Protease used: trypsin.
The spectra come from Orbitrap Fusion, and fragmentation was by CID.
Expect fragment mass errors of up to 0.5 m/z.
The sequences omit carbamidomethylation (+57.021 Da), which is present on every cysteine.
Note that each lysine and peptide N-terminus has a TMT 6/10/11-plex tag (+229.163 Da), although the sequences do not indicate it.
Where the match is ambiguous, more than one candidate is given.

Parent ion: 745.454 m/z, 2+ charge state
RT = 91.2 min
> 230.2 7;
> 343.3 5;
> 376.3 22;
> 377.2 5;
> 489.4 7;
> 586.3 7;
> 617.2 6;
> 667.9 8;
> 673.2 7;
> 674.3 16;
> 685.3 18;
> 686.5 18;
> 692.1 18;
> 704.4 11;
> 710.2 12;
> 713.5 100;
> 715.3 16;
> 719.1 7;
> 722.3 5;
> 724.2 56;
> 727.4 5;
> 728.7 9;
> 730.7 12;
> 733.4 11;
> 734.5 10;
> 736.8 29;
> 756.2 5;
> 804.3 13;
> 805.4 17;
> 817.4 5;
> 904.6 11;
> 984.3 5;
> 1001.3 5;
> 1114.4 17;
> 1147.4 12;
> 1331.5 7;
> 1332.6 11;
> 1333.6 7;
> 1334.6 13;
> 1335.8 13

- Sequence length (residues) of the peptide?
  Residues: 9.

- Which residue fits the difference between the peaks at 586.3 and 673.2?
  For a gap of 86.9, the match is serine (S), with residue mass 87.0.

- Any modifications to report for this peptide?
  No modification to report.

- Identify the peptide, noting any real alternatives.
  INESLSQLK
Est. probability: 99%
Competing matches: n/a

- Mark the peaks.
  376.3 y(1), 686.5 y(4)-H2O, 904.6 y(6), 704.4 y(4), 489.4 y(2), 586.3 b(3), 673.2 b(4), 377.2 y(1) M+1, 343.3 b(1), 817.4 y(5)

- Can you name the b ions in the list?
  b1, b3 and b4.

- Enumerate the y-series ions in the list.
  y1, y2, y4, y5 and y6.

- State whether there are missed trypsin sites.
  Zero missed sites.